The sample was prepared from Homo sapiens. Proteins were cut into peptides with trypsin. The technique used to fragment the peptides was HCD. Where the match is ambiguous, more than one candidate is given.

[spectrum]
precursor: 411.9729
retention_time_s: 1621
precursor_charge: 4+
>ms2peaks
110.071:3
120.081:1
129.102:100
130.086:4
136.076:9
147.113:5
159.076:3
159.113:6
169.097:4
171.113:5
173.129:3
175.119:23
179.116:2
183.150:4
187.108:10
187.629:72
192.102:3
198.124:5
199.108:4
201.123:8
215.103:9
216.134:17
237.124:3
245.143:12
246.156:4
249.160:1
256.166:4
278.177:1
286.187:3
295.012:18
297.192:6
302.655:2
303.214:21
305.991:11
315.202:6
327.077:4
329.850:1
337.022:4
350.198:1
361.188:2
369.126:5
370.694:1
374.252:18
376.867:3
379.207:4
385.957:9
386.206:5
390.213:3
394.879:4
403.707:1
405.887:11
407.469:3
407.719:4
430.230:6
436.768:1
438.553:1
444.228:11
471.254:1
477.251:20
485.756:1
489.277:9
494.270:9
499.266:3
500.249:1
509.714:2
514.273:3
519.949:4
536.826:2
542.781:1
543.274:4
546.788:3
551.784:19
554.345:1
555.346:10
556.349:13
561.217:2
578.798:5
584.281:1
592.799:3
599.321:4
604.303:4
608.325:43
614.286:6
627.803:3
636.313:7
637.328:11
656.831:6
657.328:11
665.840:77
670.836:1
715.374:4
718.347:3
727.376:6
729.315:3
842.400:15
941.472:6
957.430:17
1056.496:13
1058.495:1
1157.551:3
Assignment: SKVDLDRLNDDAKR (very high, 99%)
Chemical formula: C67H117N23O25; Calculated mass: 1643.8591 Da; Precursor error: +2.1 ppm; Bonds covered: 12 of 13; Protein's organism: Homo sapiens
Ion assignments: 175.119 y1+ +R, 303.214 y2+ +K, 374.252 y3+ +A, 187.629 y3++, 489.277 y4+ +D, 245.143 y4++, 604.303 y5+ +D, 302.655 y5++, 718.347 y6+ +N, 494.270 y8++ +RL, 329.850 y8+++, 551.784 y9++ +D, 608.325 y10++ +L, 405.887 y10+++, 665.840 y11++ +D, 444.228 y11+++, 715.374 y12++ +V, 477.251 y12+++, 519.949 y13+++ +K, 390.213 y13++++, 216.134 b2+ +SK, 315.202 b3+ +V, 430.230 b4+ +D, 578.798 b10++, 386.206 b10+++, 636.313 b11++ +D, 286.187 y2-NH3+, 179.116 y3-NH3++, 485.756 y8-NH3++, 542.781 y9-H2O++, 543.274 y9-NH3++, 599.321 y10-H2O++, 656.831 y11-H2O++, 657.328 y11-NH3++, 198.124 b2-H2O+, 199.108 b2-NH3+, 297.192 b3-H2O+, 627.803 b11-NH3++, 407.469 precursor-H2O++++, 187.108 internal VD-CO, 215.103 internal VD, 500.249 internal DLDR, 407.719 precursor-H2O++++ isotope